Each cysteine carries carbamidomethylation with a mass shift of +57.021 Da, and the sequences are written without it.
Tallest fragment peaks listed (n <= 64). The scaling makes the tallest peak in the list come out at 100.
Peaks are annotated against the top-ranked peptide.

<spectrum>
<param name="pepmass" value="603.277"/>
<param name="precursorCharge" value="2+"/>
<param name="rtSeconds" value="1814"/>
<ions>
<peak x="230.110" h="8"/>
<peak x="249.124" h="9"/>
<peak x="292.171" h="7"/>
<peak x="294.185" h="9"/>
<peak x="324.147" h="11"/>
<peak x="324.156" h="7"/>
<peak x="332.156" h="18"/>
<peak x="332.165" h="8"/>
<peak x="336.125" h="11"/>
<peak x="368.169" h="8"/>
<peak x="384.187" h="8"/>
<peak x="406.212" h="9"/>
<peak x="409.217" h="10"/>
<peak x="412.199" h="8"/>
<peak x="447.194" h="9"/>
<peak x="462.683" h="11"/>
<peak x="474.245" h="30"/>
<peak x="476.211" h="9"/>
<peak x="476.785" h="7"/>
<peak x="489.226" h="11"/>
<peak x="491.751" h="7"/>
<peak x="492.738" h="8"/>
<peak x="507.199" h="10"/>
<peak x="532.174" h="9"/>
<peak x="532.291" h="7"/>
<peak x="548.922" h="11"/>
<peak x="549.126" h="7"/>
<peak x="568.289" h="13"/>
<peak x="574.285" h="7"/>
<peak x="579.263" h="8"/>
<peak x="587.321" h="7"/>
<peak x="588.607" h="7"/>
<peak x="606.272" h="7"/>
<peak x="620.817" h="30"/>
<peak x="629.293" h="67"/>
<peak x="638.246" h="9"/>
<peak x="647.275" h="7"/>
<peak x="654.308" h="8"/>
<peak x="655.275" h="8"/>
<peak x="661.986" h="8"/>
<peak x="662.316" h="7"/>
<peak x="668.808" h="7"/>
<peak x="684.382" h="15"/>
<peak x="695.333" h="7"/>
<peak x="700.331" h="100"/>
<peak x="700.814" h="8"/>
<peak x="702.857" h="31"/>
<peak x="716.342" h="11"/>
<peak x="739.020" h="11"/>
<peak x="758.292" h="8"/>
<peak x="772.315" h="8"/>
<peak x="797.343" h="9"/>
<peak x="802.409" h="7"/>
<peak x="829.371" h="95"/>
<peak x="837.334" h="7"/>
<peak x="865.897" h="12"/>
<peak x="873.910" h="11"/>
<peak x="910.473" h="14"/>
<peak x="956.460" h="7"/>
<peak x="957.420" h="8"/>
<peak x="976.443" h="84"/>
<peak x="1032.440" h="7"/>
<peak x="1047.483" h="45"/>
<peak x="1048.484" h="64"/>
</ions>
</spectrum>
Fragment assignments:
294.185	y2
629.293	y5
700.331	y6
829.371	y7
976.443	y8
1047.483	y9
230.110	b3
797.343	b8
Rank 1: SAAFEAGYDFK (almost certain)
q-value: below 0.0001; Protein: Hypothetical fatty oxidation complex, beta subunit (BruAb2_0438, Q578S2); Position in protein: 71-81
Likely co-fragmented peptide: SLMVHVGGDNYSDKPEPLGGGGAR/4 at m/z 604.04, with b3 332.165, y6 474.245, b5 568.289, y8 684.382, y10 910.473

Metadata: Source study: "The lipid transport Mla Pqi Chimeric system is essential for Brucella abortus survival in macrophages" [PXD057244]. Organism of origin: Brucella abortus. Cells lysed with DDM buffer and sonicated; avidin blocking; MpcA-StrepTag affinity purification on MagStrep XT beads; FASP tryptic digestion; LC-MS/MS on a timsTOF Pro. Sample details: material: cell lysate; extract: Strep-tag affinity pull-down of MpcA (MagStrep XT beads). Cleavage enzyme: trypsin. MS instrument: timsTOF Pro.